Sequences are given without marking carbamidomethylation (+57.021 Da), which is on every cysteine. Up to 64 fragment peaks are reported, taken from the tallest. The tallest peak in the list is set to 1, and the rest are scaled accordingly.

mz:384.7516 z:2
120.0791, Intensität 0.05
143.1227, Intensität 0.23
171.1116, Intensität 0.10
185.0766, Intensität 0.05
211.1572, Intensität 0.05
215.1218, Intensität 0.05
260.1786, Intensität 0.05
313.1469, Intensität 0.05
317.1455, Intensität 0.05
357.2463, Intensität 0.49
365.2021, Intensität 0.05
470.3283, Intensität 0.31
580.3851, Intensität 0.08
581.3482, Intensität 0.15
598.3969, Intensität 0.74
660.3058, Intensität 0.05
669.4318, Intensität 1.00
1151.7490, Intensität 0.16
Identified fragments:
357.2463,y3+
470.3283,y4+
598.3969,y5+
669.4318,y6+
171.1116,b2+
ID: VAQLPLK - almost certain, 99%
Formula: C36H65N9O9
Monoisotopic mass: 767.4905 Da
Precursor mass error: -2.4 ppm
Cleavages seen: 4 of 6
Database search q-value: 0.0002
From protein: Sodium-dependent neutral amino acid transporter B(0)AT3 (Slc6a18, O88576)
Taxon: Mus musculus
Measured neutral mass: 767.489 Da
Order not fixed by the main ion series: P5-K7

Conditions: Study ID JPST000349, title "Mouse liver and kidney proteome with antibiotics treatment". The material is from Mus musculus. Proteolysis: trypsin. These spectra were measured on TripleTOF 5600.